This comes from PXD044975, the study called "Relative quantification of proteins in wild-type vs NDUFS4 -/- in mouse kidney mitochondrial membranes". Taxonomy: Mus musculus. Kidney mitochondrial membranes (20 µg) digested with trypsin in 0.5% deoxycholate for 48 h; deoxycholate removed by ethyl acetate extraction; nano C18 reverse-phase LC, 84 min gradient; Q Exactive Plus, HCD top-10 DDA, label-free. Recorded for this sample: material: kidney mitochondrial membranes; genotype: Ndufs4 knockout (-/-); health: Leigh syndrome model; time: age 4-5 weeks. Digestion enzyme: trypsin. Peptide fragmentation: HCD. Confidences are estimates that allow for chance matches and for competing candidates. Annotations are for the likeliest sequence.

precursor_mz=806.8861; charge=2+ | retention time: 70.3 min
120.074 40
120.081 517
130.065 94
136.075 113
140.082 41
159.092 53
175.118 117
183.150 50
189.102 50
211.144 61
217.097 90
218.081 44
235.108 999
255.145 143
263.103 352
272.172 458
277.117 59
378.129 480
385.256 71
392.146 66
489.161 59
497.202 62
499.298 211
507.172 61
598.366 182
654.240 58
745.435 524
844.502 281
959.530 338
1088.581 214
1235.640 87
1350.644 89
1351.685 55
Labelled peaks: 120.08 [imm. F]; 175.12 [y1]; 183.15 [IP-CO internal]; 211.14 [IP internal]; 235.11 [a2]; 255.15 [y2-NH3]; 263.10 [b2]; 272.17 [y2]; 277.12 [FE internal]; 378.13 [b3]; 385.26 [y3]; 392.15 [DFE internal]; 499.30 [y4]; 507.17 [DFED internal]; 598.37 [y5]; 654.24 [b5]; 745.44 [y6]; 844.50 [y7]; 959.53 [y8]; 1088.58 [y9]; 1235.64 [y10]
Proposed sequence: N[Deamidated]FDFEDVFVNIPR, high
Mods: deamidation on N1 | Explained intensity: 87% | Cleavages seen: 11 of 12 | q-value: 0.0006 | Protein match: NADH dehydrogenase [ubiquinone] 1 alpha subcomplex subunit 9, mitochondrial (Ndufa9, Q9DC69) | Residues: 138-150 | Taxon: Mus musculus | Observed mass: 1611.758 Da | Stretches of unproven order: N1-F2